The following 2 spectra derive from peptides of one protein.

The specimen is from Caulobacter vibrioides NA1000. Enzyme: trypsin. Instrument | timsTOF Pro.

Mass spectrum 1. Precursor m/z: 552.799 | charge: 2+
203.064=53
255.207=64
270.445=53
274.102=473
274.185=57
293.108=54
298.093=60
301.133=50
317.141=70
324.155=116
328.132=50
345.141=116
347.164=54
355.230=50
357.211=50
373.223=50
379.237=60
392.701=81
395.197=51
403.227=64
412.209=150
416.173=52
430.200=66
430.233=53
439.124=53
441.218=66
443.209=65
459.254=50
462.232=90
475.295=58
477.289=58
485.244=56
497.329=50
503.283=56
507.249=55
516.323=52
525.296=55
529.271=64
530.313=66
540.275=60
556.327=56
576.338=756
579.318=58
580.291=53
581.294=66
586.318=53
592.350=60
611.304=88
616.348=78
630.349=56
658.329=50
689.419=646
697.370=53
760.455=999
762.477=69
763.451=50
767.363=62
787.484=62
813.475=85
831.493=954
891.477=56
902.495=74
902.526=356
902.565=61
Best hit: SDAAALTNTLK
Confidence: very strong
Peak labels:
760.46 → y7
831.49 → y8
576.34 → y5
689.42 → y6
274.10 → b3
902.53 → y9
345.14 → b4
813.48 → y8-H2O
529.27 → b6
475.30 → y4
203.06 → b2
416.17 → b5
357.21 → internal AALT

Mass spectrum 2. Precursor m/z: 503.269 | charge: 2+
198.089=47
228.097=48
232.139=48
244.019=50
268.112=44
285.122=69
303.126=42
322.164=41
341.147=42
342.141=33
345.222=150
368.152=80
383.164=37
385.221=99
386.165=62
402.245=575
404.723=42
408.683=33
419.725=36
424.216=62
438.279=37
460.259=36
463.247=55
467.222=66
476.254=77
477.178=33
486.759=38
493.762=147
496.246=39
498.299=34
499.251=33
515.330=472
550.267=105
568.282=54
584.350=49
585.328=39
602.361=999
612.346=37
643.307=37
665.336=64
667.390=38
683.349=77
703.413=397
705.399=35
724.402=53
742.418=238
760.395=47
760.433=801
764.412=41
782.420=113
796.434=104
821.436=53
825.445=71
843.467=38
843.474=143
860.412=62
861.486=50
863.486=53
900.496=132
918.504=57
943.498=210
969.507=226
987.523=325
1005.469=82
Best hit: SGTGTSLGIGR
Confidence: very strong
Peak labels:
602.36 → y6
760.43 → y8
402.25 → y4
515.33 → y5
703.41 → y7
742.42 → y8-H2O
345.22 → y3
900.50 → y10-H2O
385.22 → y4-NH3
285.12 → b4-H2O
386.17 → b5-H2O
918.50 → y10
861.49 → y9
584.35 → y6-H2O
228.10 → b3-H2O
232.14 → y2
303.13 → b4
585.33 → y6-NH3
843.47 → y9-H2O
643.31 → b8-H2O
498.30 → y5-NH3

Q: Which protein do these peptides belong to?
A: S-layer protein (rsaA, P35828).

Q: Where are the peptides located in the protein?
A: SDAAALTNTLK (42-52), SGTGTSLGIGR (519-529).

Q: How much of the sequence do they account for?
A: Out of 1026 residues, 22; that is 2%.